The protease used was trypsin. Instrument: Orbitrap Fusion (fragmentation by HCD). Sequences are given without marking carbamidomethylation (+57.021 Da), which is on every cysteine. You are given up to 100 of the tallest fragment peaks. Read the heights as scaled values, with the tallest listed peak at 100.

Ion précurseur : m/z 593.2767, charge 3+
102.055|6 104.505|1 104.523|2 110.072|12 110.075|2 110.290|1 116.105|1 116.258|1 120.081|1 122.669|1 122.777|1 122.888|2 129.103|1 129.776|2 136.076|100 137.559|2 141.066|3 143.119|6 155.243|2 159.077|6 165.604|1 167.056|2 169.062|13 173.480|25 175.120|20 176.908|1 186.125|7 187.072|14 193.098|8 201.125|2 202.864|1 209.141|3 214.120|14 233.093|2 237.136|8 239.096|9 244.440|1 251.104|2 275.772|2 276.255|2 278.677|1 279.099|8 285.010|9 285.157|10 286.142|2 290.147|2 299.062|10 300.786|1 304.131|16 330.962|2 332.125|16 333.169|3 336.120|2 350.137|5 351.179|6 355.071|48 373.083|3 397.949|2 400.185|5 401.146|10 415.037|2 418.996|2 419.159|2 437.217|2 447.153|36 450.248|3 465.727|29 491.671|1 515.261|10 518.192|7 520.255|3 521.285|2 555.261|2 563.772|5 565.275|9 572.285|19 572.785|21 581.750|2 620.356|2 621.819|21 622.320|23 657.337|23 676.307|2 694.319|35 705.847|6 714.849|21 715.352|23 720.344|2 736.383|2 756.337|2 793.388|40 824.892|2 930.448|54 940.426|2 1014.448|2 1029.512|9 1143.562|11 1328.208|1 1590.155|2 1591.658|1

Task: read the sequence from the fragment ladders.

The 3+ precursor ion, m/z 593.2767, has neutral mass 1776.808 Da.

Start at 19.018 (water plus a proton) and follow the y series from the C-terminus:
y1 175.120: +156.102 = R
y2 290.147: +115.027 = D
y3 437.217: +147.070 = F
y4 565.275: +128.058 = Q
y5 694.319: +129.044 = E
y6 793.388: +99.069 = V
y7 930.448: +137.060 = H
y8 1029.512: +99.064 = V
y9 1143.562: +114.050 = N
Subtracting the last y ion from MH+: 634.25 = a stretch of undetermined residues

b ladder (N-terminus first), start = proton (1.007):
b ion 187.072: +186.065 = a gap, perhaps W, or A + D, or E + G
b ion 350.137: +163.065 = Y

Across the two ladders, b 350.137 to the complement of y 1143.562: 285.12 = a gap, perhaps E + R

Together the steps give [gap 186.065]Y[gap 285.12]NVHVEQFDR, with each open stretch written as its mass.

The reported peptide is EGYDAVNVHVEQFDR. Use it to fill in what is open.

EG accounts for the 186.065 gap (calc. 186.064).
DAV accounts for the 285.12 gap (calc. 285.132).
Total: 1776.807 Da calculated, 1776.808 Da from the precursor.

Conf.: 0.99
Peak identities: [(102.055, "a1"), (110.072, "Imm-H"), (120.081, "Imm-F"), (136.076, "Imm-Y"), (159.077, "a2"), (169.062, "b2-H2O"), (175.120, "y1"), (186.125, "int(VN-CO)"), (187.072, "b2"), (209.141, "int(VH-CO)"), (214.120, "int(VN)"), (237.136, "int(VH)"), (251.104, "int(YD-CO)"), (279.099, "int(YD)"), (285.157, "int(AVN)"), (286.142, "int(DAV)"), (290.147, "y2"), (332.125, "b3-H2O"), (336.120, "int(GYD)"), (350.137, "b3"), (351.179, "int(NVH)"), (400.185, "int(DAVN)"), (437.217, "y3"), (447.153, "b4-H2O"), (450.248, "int(VNVH)"), (465.727, "y7++"), (515.261, "y8++"), (518.192, "b5-H2O"), (563.772, "y9-NH3++"), (565.275, "y4"), (572.285, "y9++"), (572.785, "y9++ iso1"), (621.819, "y10++"), (622.320, "y10++ iso1"), (657.337, "y11++"), (676.307, "y5-H2O"), (694.319, "y5"), (705.847, "y12-H2O++"), (714.849, "y12++"), (715.352, "y12++ iso1"), (793.388, "y6"), (824.892, "y14++"), (930.448, "y7"), (1029.512, "y8"), (1143.562, "y9")]